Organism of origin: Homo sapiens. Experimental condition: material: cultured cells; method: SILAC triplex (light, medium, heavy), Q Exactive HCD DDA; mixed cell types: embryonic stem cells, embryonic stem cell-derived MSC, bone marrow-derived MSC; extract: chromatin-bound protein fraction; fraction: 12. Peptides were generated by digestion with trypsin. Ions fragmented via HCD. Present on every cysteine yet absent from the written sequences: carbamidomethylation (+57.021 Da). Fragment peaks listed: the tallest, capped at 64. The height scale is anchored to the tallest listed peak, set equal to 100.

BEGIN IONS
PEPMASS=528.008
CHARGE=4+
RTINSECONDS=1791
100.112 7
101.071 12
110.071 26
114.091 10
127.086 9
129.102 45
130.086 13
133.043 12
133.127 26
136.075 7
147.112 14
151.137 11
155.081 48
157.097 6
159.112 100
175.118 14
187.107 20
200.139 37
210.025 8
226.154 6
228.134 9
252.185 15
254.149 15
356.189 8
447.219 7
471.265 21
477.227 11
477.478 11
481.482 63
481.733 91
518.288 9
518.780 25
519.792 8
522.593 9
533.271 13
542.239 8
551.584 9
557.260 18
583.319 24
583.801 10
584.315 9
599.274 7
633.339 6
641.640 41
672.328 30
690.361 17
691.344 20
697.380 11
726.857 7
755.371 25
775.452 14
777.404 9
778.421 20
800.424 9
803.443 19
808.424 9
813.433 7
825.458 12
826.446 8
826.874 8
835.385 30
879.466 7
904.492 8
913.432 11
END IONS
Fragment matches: 101.071 = imm. Q; 110.071 = imm. H; 129.102 = y1-H2O+; 130.086 = y1-NH3+; 133.043 = imm. C(cam); 147.112 = y1+; 159.112 = a2+; 187.107 = b2+; 254.149 = internal-VPG; 447.219 = y4+; 481.482 = y18++++; 481.733 = y18++++ M+1; 533.271 = y9++; 542.239 = internal-PGVCGA; 557.260 = y15+++; 583.801 = y10++; 641.640 = y18+++; 672.328 = y6+; 691.344 = y12++; 726.857 = y13++; 755.371 = y14++; 800.424 = y7+; 826.874 = y15-NH3++; 835.385 = y15++; 913.432 = y17++
Best candidate: SVPGVCGASQTHQKPQNGEK, probability 0.99
Modifications: only the fixed ones
Formula: C86H141N29O31S
Matched intensity: 56%
Cleavages seen: 12 of 19
Protein: Probable ATP-dependent RNA helicase DDX52 (DDX52, Q9Y2R4)
Location: 54-73
Observed mass: 2108.003 Da